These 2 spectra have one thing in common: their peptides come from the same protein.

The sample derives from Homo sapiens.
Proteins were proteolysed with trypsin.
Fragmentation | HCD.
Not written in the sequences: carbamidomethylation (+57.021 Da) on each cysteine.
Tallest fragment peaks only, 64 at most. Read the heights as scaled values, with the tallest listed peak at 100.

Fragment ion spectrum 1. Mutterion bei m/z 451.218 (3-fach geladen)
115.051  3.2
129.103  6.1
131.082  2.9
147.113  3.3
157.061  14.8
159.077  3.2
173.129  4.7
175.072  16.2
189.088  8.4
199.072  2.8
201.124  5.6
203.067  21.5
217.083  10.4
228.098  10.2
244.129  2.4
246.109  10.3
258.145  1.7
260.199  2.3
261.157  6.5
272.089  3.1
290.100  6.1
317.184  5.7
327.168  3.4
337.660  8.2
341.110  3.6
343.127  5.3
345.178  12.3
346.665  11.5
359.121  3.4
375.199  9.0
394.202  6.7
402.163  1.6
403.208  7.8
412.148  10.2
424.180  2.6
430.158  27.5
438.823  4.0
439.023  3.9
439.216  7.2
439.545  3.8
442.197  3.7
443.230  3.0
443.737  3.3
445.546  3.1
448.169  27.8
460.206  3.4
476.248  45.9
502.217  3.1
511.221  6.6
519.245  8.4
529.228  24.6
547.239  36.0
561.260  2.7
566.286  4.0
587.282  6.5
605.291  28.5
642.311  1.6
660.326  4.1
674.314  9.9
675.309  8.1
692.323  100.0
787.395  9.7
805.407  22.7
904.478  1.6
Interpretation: SDSSAVLSETNNK
Est. probability: 99%
Marked peaks:
| m/z | ion |
|---|---|
| 692.323 | y6+ |
| 476.248 | y4+ |
| 547.239 | b6+ |
| 605.291 | y5+ |
| 448.169 | b5+ |
| 430.158 | b5-H2O+ |
| 529.228 | b6-H2O+ |
| 805.407 | y7+ |
| 203.067 | b2+ |
| 175.072 | a2+ |
| 345.178 | internal-SSAV |
| 346.665 | y6++ |
| 217.083 | internal-SE |
| 246.109 | internal-SSA |
| 228.098 | internal-SSA-H2O |
| 674.314 | y6-H2O+ |
| 787.395 | y7-H2O+ |
| 375.199 | y3+ |
| 189.088 | internal-SE-CO |
| 519.245 | a6+ |
| 337.660 | y6-H2O++ |
| 403.208 | y7++ |
| 394.202 | y7-H2O++ |
| 587.282 | y5-H2O+ |
| 261.157 | y2+ |
| 129.103 | y1-H2O+ |
| 290.100 | b3+ |
| 201.124 | internal-LS |
| 173.129 | internal-LS-CO |
| 660.326 | b7+ |
| 566.286 | y11-H2O++ |
| 359.121 | b4-H2O+ |
| 147.113 | y1+ |
| 443.737 | y8-H2O++ |
| 159.077 | internal-SA |
| 272.089 | b3-H2O+ |
| 445.546 | precursor-NH3+++ |
| 131.082 | y2++ |
| 199.072 | internal-SE-H2O |
| 244.129 | y2-NH3+ |
| 258.145 | internal-SAV |
| 642.311 | b7-H2O+ |
| 904.478 | y8+ |

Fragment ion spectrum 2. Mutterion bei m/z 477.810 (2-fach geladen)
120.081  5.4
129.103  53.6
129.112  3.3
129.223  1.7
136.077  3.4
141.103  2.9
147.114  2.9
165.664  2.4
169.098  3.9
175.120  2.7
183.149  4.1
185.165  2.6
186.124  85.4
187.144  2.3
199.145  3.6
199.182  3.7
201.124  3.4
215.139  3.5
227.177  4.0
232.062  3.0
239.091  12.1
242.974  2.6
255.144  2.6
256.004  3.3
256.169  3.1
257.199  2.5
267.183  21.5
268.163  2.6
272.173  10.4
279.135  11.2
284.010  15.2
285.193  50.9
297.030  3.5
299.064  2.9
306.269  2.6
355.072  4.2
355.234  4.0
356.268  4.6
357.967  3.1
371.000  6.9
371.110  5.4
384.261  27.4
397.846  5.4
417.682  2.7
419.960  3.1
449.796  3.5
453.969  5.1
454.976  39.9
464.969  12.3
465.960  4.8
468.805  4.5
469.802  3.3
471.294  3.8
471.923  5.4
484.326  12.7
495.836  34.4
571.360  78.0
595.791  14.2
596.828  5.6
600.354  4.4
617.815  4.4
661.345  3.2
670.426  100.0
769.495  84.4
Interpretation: GKVVSVLPR
Est. probability: 99%
Marked peaks:
| m/z | ion |
|---|---|
| 670.426 | y6+ |
| 186.124 | b2+ |
| 769.495 | y7+ |
| 571.360 | y5+ |
| 285.193 | b3+ |
| 384.261 | b4+ |
| 267.183 | b3-H2O+ |
| 484.326 | y4+ |
| 272.173 | y2+ |
| 356.268 | a4+ |
| 468.805 | precursor-H2O++ |
| 169.098 | b2-NH3+ |
| 471.294 | b5+ |
| 199.145 | internal-VV |
| 175.120 | y1+ |
| 255.144 | y2-NH3+ |
| 268.163 | b3-NH3+ |
| 257.199 | a3+ |

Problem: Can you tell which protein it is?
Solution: Uncharacterized protein C5orf34 (C5orf34, Q96MH7).

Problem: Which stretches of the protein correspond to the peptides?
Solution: SDSSAVLSETNNK (155-167), GKVVSVLPR (290-298).

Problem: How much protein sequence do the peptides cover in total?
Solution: 22 out of 638 residues (3%).